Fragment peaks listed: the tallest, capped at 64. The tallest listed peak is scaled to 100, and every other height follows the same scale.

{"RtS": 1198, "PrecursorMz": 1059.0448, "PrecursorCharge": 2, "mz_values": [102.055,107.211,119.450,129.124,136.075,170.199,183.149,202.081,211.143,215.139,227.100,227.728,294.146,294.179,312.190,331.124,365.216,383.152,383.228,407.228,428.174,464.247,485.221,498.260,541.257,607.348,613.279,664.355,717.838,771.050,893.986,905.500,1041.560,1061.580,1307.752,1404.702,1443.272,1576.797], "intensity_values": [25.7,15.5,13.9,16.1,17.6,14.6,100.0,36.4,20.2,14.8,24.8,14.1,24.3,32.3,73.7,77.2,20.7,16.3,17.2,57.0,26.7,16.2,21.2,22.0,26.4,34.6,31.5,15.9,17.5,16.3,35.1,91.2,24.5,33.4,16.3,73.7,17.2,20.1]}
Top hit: (cam)-SGEPITADDLGVGGALTVLM(ox)K, 0.40
Observed mass: 2116.075 Da
Peak identities:
- y9, 905.500
- b3, 331.124
- y14, 1404.702
- internal-PIT, 312.190
- y3, 407.228
- b2, 202.081
- y18(2+), 893.986
- y5, 607.348
- y11, 1061.580
- internal-PIT-H2O, 294.179
- internal-PITADD, 613.279
- b4, 428.174
- b5, 541.257
- imm. E, 102.055
- y2, 294.146
- y16, 1576.797
- internal-PITA, 383.228

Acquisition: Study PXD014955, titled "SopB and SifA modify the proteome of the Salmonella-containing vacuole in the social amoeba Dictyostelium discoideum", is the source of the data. Organisms in this study: Dictyostelium discoideum and Salmonella enterica subsp. enterica serovar Typhimurium str. 14028S. The sample: fraction: gel slice 4. Enzyme: trypsin. The instrument was Q Exactive, and the fragmentation method was HCD.